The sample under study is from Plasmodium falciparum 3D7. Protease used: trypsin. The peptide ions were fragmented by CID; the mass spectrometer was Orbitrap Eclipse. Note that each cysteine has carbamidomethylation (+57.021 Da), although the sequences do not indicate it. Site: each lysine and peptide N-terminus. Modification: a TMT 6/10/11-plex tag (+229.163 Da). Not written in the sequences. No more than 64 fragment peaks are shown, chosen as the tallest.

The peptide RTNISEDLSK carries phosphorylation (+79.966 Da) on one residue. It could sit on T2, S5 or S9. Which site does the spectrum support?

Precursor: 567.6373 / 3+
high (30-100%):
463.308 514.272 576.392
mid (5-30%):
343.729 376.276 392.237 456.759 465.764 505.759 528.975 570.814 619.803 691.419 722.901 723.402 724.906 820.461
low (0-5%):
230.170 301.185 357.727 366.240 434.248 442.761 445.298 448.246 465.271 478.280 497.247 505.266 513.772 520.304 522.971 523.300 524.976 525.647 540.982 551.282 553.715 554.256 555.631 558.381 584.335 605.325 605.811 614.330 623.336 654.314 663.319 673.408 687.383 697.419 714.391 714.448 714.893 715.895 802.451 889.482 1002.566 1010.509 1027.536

Evidence: b3(2+) at 301.185, b4(2+) at 357.727 and b4 at 714.448. Fits S5. Does not fit T2. y2 at 463.308, y3 at 576.392 and y4 at 691.419: consistent with S5, not with S9. The site turns out to be S5: RTNIS[Phospho]EDLSK.

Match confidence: very high, 99%
Peaks accounted for: 230.170: tag ion | 301.185: b3(2+) | 357.727: b4(2+) | 376.276: y1 | 392.237: b5-H3PO4(2+) | 445.298: y2-H2O | 456.759: b6-H3PO4(2+) | 463.308: y2 | 514.272: b7-H3PO4(2+) | 554.256: b7-H2O(2+) | 558.381: y3-H2O | 570.814: b8-H3PO4(2+) | 576.392: y3 | 584.335: b3-NH3 | 614.330: b9-H3PO4(2+) | 619.803: b8(2+) | 654.314: b9-H2O(2+) | 663.319: b9(2+) | 673.408: y4-H2O | 691.419: y4 | 697.419: b4-NH3 | 714.448: b4 | 802.451: y5-H2O | 820.461: y5 | 889.482: y6-H3PO4 | 1002.566: y7-H3PO4 | 1027.536: b7-H3PO4